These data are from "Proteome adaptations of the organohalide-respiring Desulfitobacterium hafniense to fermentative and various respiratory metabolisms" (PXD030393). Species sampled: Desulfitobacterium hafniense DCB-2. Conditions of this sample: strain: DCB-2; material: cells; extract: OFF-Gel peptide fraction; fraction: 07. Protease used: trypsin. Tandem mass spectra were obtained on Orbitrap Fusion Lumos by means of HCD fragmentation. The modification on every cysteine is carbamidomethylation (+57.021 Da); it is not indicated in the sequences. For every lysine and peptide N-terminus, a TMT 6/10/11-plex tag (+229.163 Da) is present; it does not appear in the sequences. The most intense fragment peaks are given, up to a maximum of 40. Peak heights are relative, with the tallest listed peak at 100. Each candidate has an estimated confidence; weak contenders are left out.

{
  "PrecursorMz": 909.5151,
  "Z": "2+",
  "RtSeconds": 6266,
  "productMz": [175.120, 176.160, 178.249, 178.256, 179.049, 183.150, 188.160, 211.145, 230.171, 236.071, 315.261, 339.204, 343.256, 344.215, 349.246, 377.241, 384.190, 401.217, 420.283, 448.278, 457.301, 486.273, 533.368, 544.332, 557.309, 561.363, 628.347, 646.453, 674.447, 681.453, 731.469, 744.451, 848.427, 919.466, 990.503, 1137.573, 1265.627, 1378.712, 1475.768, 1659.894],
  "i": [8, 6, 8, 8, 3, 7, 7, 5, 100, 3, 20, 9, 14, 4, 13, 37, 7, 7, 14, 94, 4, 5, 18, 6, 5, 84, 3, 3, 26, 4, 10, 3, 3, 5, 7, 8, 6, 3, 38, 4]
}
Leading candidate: IPLQFAAQYGVPER, 0.99
Error: +6.5 ppm
Share of listed intensity explained: 41%
Protein match: Acyl-ACP thioesterase (Dhaf_3168, B8G1D8)
Organism: Desulfitobacterium hafniense
Order not fixed by the main ion series: Q8-Y9, G10-V11, P12-E13
What each peak is:
- y1, 175.120
- y3, 401.217
- y5, 557.309
- y7, 848.427
- y8, 919.466
- y9, 990.503
- y10, 1137.573
- y11, 1265.627
- y12, 1378.712
- y13, 1475.768
- b1, 343.256
- b4, 681.453
- y3-NH3, 384.190
- a1, 315.261
- int(PLQ), 339.204
- int(PLQF), 486.273
- int(PLQFAA), 628.347
- intact tag, 230.171